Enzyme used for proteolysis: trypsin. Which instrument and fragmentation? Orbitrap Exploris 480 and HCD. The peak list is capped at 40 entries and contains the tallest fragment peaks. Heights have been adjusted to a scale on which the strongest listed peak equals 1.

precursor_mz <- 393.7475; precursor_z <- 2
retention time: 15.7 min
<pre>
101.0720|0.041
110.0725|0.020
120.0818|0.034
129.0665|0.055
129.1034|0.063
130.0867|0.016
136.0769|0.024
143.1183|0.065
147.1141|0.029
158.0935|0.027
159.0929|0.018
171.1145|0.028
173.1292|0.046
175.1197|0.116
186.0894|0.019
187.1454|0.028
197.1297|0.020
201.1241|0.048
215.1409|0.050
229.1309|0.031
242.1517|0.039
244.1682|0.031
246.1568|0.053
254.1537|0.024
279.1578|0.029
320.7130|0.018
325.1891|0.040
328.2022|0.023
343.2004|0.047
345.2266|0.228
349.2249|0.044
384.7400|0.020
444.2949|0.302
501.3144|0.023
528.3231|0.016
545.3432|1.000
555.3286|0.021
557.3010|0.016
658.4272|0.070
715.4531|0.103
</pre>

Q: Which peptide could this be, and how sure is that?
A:
- AGITVVAR [near certain]

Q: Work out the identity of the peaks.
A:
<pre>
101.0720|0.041 [a2]
110.0725|0.020 [unassigned]
120.0818|0.034 [unassigned]
129.0665|0.055 [b2]
129.1034|0.063 [unassigned]
130.0867|0.016 [unassigned]
136.0769|0.024 [unassigned]
143.1183|0.065 [int. GI-CO]
147.1141|0.029 [unassigned]
158.0935|0.027 [y1-NH3]
159.0929|0.018 [unassigned]
171.1145|0.028 [int. GI]
173.1292|0.046 [int. TV-CO]
175.1197|0.116 [y1]
186.0894|0.019 [unassigned]
187.1454|0.028 [int. IT-CO]
197.1297|0.020 [int. IT-H2O]
201.1241|0.048 [int. TV]
215.1409|0.050 [int. IT]
229.1309|0.031 [y2-NH3]
242.1517|0.039 [b3]
244.1682|0.031 [unassigned]
246.1568|0.053 [y2]
254.1537|0.024 [unassigned]
279.1578|0.029 [unassigned]
320.7130|0.018 [y6-H2O++]
325.1891|0.040 [b4-H2O]
328.2022|0.023 [y3-NH3]
343.2004|0.047 [b4]
345.2266|0.228 [y3]
349.2249|0.044 [y7-H2O++]
384.7400|0.020 [precursor-H2O++]
444.2949|0.302 [y4]
501.3144|0.023 [unassigned]
528.3231|0.016 [unassigned]
545.3432|1.000 [y5]
555.3286|0.021 [unassigned]
557.3010|0.016 [unassigned]
658.4272|0.070 [y6]
715.4531|0.103 [y7]
</pre>

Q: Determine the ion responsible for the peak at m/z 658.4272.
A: That peak, m/z 658.4272, is y6: the last 6 residues (ITVVAR), charge 1+.

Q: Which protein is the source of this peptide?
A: IMP cyclohydrolase (C3Y92_18775, A0A4P6I548, Solidesulfovibrio carbinolicus), residues 253 to 260.

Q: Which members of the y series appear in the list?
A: y1, y2, y3, y4, y5, y6 and y7.